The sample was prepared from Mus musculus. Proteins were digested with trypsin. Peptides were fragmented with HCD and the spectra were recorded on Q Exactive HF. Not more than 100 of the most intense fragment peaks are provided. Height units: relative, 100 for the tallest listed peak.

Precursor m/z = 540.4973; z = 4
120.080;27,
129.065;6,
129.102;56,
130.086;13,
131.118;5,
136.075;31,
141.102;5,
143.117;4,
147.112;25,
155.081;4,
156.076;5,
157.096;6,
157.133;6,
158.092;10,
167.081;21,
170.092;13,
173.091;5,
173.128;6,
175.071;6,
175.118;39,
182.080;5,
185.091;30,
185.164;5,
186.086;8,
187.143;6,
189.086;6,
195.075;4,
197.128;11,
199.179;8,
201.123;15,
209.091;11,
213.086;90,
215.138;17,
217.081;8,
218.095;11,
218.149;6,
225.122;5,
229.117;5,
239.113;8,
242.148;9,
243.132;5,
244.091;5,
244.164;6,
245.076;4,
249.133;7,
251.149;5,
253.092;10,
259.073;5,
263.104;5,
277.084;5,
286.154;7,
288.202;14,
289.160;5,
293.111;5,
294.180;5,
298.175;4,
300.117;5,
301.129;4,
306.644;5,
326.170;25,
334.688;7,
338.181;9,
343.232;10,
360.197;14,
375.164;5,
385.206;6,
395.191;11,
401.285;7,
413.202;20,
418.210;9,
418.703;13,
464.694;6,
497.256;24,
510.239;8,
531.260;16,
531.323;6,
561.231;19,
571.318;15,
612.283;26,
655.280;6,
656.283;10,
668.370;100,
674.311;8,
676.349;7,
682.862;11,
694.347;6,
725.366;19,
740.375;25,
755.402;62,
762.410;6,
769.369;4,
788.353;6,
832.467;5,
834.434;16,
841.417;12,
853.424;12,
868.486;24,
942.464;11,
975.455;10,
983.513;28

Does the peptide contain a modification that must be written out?
Yes, list oxidation on M9 and deamidation on N14.

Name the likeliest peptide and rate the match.
KMEGDLNEM[+15.9949]EIQLN[+0.9840]HANR
How sure: very high, 99%
Also possible: none in contention

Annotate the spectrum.
| m/z | ion |
|---|---|
| 158.092 | y1-NH3+ |
| 175.118 | y1+ |
| 249.133 | y4++ |
| 289.160 | y2+ |
| 306.644 | y5++ |
| 360.197 | y3+ |
| 418.703 | y7-NH3++ |
| 497.256 | y4+ |
| 561.231 | b5+ |
| 612.283 | y5+ |
| 674.311 | b6+ |
| 725.366 | y6+ |
| 788.353 | b7+ |
| 853.424 | y7+ |

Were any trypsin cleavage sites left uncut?
Yes; the enzyme missed 1, after K1.

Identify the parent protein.
Myosin-4 (Myh4, Q5SX39), residues 1621 to 1638; the same sequence is also encoded elsewhere (other genes: 1).